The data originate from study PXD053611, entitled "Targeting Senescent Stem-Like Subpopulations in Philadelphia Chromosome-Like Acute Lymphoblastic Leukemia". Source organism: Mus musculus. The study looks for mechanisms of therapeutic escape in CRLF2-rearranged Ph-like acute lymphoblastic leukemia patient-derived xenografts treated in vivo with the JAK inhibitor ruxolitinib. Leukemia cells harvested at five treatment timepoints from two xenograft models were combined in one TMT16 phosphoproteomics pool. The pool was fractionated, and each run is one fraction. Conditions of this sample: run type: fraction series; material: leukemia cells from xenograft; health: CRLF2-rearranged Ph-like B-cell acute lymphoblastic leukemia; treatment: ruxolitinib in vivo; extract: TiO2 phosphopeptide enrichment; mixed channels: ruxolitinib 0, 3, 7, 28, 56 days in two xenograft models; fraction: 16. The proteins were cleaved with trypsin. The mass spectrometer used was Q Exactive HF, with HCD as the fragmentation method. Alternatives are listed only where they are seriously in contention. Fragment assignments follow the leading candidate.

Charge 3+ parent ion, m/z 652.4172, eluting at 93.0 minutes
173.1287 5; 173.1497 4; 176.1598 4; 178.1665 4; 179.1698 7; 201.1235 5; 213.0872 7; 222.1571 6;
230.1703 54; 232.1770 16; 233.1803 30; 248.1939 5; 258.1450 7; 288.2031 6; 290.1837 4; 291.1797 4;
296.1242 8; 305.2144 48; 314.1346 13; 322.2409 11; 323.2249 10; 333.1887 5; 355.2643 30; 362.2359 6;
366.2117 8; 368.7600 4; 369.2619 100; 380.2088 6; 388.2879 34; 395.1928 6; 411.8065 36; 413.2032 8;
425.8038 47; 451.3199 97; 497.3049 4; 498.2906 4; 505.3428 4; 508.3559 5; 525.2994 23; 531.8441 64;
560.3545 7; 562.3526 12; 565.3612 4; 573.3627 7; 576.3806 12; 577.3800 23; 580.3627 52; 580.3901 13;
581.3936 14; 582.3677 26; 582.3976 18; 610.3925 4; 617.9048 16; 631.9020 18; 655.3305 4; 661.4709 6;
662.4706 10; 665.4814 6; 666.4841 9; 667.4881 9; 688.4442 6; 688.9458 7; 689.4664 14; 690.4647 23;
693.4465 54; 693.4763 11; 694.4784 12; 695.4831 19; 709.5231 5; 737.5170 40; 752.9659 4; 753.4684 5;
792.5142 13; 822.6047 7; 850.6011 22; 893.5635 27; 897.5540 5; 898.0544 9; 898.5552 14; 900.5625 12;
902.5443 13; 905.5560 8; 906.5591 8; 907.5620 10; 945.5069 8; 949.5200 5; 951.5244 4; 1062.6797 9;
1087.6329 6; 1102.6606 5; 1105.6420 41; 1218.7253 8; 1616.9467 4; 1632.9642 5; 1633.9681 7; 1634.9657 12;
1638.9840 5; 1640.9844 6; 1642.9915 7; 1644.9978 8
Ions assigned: {"int. TV-CO": 173.13, "int. TV": 201.12, "int. PD": 213.09, "int. PDT-H2O": 296.12, "cleaved tag": 305.21, "int. PDT": 314.13, "b1(2+)": 369.26, "int. PDTV": 413.20, "b2(2+)": 425.80, "y1": 451.32, "b4(2+)": 531.84, "y2-H2O": 562.35, "b5-H2O(2+)": 573.36, "y2": 580.36, "b5(2+)": 582.37, "b6(2+)": 631.90, "int. PDTVLE": 655.33, "b7(2+)": 688.44, "b7(2+)+i": 688.95, "y3": 693.45, "a1": 709.52, "b1": 737.52, "b8(2+)": 752.97, "b8(2+)+i": 753.47, "y4": 792.51, "a2": 822.60, "b2": 850.60, "y5": 893.56, "b4": 1062.68, "y7-H2O": 1087.63, "y7": 1105.64, "y8": 1218.73}
Proposed peptide: [+304.2071]-K[+304.2071]LPDTVLEK[+304.2071]
Confidence: 0.99
Modified residues: a TMTpro tag on the N-terminus, a TMTpro tag on K1 and a TMTpro tag on K9 | Mass error: +0.7 ppm | Intensity explained: 51% | Bonds covered: 7 of 8 | Source protein: DNA-dependent protein kinase catalytic subunit (Prkdc, P97313) | Taxon: Mus musculus | Neutral mass: 1954.230 Da | Peptide ends: one end was not made by the enzyme | Residues whose order the peaks leave open: P3-D4